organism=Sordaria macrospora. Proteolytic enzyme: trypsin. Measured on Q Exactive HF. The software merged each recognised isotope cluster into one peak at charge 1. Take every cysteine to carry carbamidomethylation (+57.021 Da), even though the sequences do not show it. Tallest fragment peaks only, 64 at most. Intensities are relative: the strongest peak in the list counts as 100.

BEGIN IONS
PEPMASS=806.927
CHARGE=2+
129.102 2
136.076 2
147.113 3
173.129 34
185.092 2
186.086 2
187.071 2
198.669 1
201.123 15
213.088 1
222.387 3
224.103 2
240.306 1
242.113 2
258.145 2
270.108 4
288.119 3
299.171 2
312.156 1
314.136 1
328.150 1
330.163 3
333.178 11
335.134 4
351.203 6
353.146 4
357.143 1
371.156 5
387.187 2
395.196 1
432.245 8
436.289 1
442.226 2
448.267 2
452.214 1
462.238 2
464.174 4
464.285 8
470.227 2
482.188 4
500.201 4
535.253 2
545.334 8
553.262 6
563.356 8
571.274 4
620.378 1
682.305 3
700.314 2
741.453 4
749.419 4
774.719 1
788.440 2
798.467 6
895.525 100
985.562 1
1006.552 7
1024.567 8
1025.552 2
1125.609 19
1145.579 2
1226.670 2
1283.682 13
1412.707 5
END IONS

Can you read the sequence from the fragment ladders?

Neutral precursor mass: 1611.839 Da, from m/z 806.927 at charge 2+.

y ladder from the C-terminus, baseline water + proton = 19.018:
y1 147.113: +128.095 = K
y? 333.178: +186.065 = a gap, perhaps W, or A + D, or E + G
y? 432.245: +99.067 = V
y? 545.334: +113.089 = L/I
y? 741.453: +196.119 = a gap, perhaps P + V
y? 798.467: +57.014 = G
y? 895.525: +97.058 = P
y? 1024.567: +129.042 = E
y? 1125.609: +101.042 = T
y? 1226.670: +101.061 = T
y? 1283.682: +57.012 = G
y? 1412.707: +129.025 = E
Delta (MH+ - last y): 200.14 = residues left unassigned

b series, read from the N-terminus, starting from a proton (1.007):
b2 201.123: +200.116 = a gap, perhaps L/I + S, or T + V
b3 330.163: +129.040 = E
b4 387.187: +57.024 = G

That gives [200.116 Da]EGTTEPG[196.119 Da]LV[186.065 Da]K; these steps do not settle the rest. Any L could be I.

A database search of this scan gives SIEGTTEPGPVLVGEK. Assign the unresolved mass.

The gap of 200.116 is SI, calculated 200.116.
The gap of 196.119 is PV, calculated 196.121.
The gap of 186.065 is GE, calculated 186.064.
Calculated mass 1611.836 Da; observed 1611.839 Da.

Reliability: 0.99
Peak identities:
895.525 y9
173.129 a2
1125.609 y11
201.123 b2
1283.682 y13
333.178 y3
464.285 internal PGPVL
563.356 internal PGPVLV
545.334 y5
432.245 y4
1024.567 y10
1006.552 y10-H2O
798.467 y8
351.203 internal PGPV
1412.707 y14
741.453 y7
270.108 internal EGT-H2O
571.274 b6-H2O
147.113 y1
288.119 internal EGT
330.163 b3
129.102 y1-H2O
387.187 b4
1226.670 y12
700.314 b7-H2O
448.267 y9 2+
470.227 b5-H2O
187.071 internal EG
258.145 y2-H2O
312.156 b3-H2O
328.150 internal TEP